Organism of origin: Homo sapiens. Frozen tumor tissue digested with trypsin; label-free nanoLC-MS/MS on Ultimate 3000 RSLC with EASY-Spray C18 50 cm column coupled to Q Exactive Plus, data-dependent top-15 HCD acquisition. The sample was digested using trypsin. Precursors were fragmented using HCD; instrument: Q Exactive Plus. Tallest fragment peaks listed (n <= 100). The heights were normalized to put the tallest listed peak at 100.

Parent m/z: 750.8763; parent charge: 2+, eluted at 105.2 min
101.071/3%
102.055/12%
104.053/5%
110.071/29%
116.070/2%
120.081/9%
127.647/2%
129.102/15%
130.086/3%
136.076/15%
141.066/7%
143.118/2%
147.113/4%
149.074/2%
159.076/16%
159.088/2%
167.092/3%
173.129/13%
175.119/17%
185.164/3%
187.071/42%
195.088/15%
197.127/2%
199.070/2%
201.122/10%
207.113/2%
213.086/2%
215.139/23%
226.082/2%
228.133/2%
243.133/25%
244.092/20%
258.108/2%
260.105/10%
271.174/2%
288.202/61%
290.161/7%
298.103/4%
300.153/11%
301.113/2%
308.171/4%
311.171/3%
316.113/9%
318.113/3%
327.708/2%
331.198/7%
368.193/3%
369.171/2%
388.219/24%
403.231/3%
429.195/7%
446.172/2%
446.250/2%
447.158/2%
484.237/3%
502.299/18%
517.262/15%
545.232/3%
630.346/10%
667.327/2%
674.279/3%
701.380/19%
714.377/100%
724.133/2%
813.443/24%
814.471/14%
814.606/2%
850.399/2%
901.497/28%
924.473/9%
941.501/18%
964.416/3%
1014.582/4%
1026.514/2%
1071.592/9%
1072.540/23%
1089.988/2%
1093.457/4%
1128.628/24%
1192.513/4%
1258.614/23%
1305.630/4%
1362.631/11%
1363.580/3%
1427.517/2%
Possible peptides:
- DAGEGGLSLAIEGPSK, 90%
PTMs: none
Elemental formula: C63H105N17O25
Calculated mass: 1499.7468 Da
Precursor error: -5.8 ppm
Intensity explained: 33%
Neutral mass: 1499.738 Da
Order not shown by the fragments: D1-A2, P14-S15
Fragment assignments: 102.06 = imm E, 129.10 = y1-H2O, 130.09 = y1-NH3, 147.11 = y1, 159.08 = a2, 187.07 = b2, 226.08 = b3-H2O, 228.13 = int GGL, 244.09 = b3, 258.11 = int AGE, 300.15 = int IEG, 301.11 = int GEGG, 331.20 = y3, 388.22 = y4, 517.26 = y5, 630.35 = y6, 701.38 = y7, 814.47 = y8, 901.50 = y9, 1014.58 = y10, 1071.59 = y11, 1128.63 = y12